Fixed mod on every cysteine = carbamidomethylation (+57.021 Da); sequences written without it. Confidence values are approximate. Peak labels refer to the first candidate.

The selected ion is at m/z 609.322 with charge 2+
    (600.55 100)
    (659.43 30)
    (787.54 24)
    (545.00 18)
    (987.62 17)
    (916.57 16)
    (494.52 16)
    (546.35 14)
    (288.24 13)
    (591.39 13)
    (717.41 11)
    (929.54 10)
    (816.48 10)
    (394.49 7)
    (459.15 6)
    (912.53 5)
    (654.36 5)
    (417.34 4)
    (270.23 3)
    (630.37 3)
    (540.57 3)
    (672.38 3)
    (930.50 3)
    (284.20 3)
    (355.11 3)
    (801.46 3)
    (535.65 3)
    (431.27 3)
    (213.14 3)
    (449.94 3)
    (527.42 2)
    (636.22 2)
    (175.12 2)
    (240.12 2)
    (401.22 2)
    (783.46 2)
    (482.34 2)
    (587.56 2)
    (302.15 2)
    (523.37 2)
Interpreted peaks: y1 = 175.12 | b2-H2O = 213.14 | y2-H2O = 270.23 | b3-H2O = 284.20 | y2 = 288.24 | b3 = 302.15 | y6++ = 394.49 | y3 = 417.34 | b4 = 431.27 | y8++ = 494.52 | y9++ = 545.00 | y4 = 546.35 | parent-H2O++ = 600.55 | b6-H2O = 654.36 | y5 = 659.43 | b6 = 672.38 | b7-H2O = 783.46 | y6 = 787.54 | b7 = 801.46 | b8-H2O = 912.53 | y7 = 916.57 | b8 = 930.50 | y8 = 987.62
Proposed peptide: ETAEKLEEIR
P(correct): 99%
Explained intensity: 79%
Bond coverage: 9 of 9
Observed mass: 1216.629 Da

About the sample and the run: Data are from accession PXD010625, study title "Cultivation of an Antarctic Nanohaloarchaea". Sample conditions: run type: fraction series; organism: Candidatus Nanohaloarchaeum antarcticus with Halorubrum lacusprofundi (enrichment co-culture); material: cells (whole cell protein extract); extract: SDS-PAGE gel slice, in-gel trypsin digest; fraction: gel slice above 315 kDa. Digestion protease: trypsin. Mass spectrometer: Orbitrap Fusion Lumos. Fragment m/z values are accurate only to about 0.5.